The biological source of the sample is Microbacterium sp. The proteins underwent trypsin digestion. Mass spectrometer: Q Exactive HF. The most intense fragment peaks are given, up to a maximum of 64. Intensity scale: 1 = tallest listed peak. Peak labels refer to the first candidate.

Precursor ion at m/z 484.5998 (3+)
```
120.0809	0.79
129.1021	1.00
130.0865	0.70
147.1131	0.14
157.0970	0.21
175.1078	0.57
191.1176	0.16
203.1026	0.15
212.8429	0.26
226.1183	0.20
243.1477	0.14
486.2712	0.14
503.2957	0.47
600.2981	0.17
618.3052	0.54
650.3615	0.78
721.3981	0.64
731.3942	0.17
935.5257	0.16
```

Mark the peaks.
147.1131: y1+ +K; 503.2957: y4+ +NNK; 650.3615: y5+ +F; 721.3981: y6+ +A; 935.5257: y8+ +TL; 203.1026: b2+ +TT; 618.3052: b6+; 731.3942: b7+ +L; 129.1021: y1-H2O+; 130.0865: y1-NH3+; 486.2712: y4-NH3+; 600.2981: b6-H2O+; 175.1078: a2+; 120.0809: Imm-F

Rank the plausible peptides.
1. TTDKATLAFNNKK | 0.99

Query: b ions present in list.
b2, b6 and b7.

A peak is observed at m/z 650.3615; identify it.
That's y5+ at m/z 650.3615, in other words the last 5 residues (FNNKK), charge 1+.